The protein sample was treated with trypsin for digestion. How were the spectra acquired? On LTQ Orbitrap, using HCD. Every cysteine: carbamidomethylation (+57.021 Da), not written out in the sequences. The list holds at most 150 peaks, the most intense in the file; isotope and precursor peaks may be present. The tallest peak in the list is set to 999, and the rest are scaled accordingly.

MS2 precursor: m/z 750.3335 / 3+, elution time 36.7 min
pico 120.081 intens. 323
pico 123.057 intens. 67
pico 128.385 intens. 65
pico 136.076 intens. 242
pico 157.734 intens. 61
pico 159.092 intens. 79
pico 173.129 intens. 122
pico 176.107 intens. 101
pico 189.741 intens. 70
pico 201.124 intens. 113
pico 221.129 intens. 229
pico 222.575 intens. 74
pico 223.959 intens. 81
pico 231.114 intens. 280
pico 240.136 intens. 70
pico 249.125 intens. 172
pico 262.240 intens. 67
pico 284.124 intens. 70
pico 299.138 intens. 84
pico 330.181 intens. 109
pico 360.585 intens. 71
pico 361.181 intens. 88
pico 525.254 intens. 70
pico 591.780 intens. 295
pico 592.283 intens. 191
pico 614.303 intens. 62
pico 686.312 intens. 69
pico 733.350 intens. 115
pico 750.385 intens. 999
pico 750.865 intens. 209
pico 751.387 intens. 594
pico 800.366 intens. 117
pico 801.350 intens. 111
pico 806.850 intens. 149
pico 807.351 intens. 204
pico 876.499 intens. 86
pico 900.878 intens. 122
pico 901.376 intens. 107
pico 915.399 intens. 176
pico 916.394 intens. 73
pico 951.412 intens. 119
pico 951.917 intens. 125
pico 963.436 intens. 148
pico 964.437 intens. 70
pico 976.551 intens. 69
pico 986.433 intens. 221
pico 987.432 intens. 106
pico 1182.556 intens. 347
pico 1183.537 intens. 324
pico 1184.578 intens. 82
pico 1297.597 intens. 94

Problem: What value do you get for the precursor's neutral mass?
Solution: That works out to 2247.979 Da: (m/z − 1.00728) × 3.

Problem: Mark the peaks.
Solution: 361.18 (y3+ +EGR), 686.31 (y6+ +STH), 800.37 (y7+ +N), 915.40 (y8+ +D), 986.43 (y9+ +A), 1182.56 (y11+ +PV), 591.78 (y11++), 1297.60 (y12+ +D), 806.85 (y15++ +GEE), 900.88 (y17++ +GM), 951.41 (y18++ +T), 249.13 (b2+ +FT), 231.11 (b2-H2O+), 330.18 (b3-H2O+), 221.13 (a2+), 173.13 (internal-TV-CO), 201.12 (internal-TV), 120.08 (imm. F), 592.28 (y11++ iso1), 807.35 (y15++ iso1), 901.38 (y17++ iso1), 951.92 (y18++ iso1), 987.43 (y9+ iso1)

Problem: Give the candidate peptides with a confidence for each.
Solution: FTVTGMGEEDPVADNSTHEGR 0.99

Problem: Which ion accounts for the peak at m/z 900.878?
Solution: m/z 900.878 is labelled y17++, which refers to the last 17 residues (GMGEEDPVADNSTHEGR), charge 2+.

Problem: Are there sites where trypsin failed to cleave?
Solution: Count: 0.

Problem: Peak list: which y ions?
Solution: y3, y6, y7, y8, y9, y11, y12, y15, y17 and y18.